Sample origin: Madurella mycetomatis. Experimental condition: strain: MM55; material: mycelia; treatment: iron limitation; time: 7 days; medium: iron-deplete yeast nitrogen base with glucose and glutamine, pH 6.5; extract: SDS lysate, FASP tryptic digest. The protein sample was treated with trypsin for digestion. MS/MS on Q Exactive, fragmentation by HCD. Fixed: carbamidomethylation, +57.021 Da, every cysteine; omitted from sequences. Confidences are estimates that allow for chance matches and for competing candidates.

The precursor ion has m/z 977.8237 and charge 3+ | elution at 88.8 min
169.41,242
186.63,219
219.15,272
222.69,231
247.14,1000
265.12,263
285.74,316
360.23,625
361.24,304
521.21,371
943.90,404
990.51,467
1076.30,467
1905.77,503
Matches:
1) VFLLSVGTNDVSGVNYEFGDTQLDLTK | 0.60
Measured neutral mass: 2930.449 Da
Annotated peaks: 219.15 is a2; 247.14 is b2; 360.23 is b3; 361.24 is y3; 990.51 is y9